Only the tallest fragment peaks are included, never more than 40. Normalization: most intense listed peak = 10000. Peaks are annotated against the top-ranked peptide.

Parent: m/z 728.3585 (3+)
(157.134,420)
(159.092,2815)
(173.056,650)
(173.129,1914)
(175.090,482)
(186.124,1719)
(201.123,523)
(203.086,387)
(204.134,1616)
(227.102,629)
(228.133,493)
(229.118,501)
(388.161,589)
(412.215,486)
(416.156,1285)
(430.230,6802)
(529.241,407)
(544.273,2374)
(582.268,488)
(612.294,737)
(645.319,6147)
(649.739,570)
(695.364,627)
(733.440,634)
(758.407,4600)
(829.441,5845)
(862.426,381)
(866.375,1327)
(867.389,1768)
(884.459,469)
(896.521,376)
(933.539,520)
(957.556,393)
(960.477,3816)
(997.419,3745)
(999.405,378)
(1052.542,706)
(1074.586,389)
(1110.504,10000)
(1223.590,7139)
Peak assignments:
204.134,y2 +GK
430.230,y4 +PE
544.273,y5 +N
645.319,y6 +T
758.407,y7 +L
829.441,y8 +A
960.477,y9 +M
884.459,y16²⁺
173.056,b1 +[Carbamyl]-E
416.156,b3 +GW
529.241,b4 +L
866.375,b7 +AEH
997.419,b8 +M
1110.504,b9 +L
1223.590,b10 +I
612.294,b10²⁺
186.124,y2-H2O
412.215,y4-H2O
582.268,b5-H2O
388.161,a3
175.090,int. MA-CO
203.086,int. MA
227.102,int. PE
159.092,W immonium
Matches:
- [Carbamyl]-EGWLAEHMLIMALTNPEGK (confidence 90%)
Bond coverage: 13 of 18
From protein: phosphoenolpyruvate carboxykinase (GTP) (NEMVEDRAFT_v1g103590, A7S418)
Position in protein: 254-272
Protein's organism: Nematostella vectensis
Residues the ladder does not order: G2-W3, A5-H7, P16-E17, G18-K19

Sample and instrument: The biological source of the sample is Nematostella vectensis. Proteolysis: trypsin. Instrument: Q Exactive. Fragment peaks have been charge-reduced to 1+ wherever their charge could be determined.